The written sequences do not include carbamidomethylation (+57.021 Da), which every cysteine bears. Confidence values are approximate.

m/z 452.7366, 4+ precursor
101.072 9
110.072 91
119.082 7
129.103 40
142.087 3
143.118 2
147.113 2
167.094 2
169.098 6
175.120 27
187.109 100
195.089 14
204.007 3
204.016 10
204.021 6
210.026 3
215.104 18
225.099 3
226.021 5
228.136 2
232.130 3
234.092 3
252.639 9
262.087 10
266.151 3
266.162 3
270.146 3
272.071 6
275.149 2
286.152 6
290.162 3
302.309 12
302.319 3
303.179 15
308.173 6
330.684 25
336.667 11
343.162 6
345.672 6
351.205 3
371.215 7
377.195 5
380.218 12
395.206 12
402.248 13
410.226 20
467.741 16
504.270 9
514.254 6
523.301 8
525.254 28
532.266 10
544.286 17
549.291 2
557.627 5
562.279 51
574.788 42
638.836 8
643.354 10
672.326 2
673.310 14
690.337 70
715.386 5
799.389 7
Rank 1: HGISHKVDDSSGSIGRR (prob. 50%); HGLSHKVDDSSGSIGRR (prob. 50%)
Observed mass: 1806.917 Da
Annotated peaks (first sequence): 110.072: imm. H, 574.788: y11++, 525.254: y10++, 175.120: y1, 330.684: b6++, 410.226: y8++, 467.741: y9++, 195.089: b2, 395.206: b4, 380.218: b7++, 532.266: b5, 504.270: a5, 638.836: y12++, 371.215: y3-NH3, 308.173: b3, 514.254: b5-H2O, 715.386: y7-NH3, 377.195: b4-H2O, 557.627: y16+++, 290.162: b3-H2O, 167.094: a2

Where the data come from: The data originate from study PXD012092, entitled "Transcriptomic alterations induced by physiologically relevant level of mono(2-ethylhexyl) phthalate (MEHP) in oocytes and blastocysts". The sample is from Bos taurus. Protease used: trypsin. MS used: Q Exactive.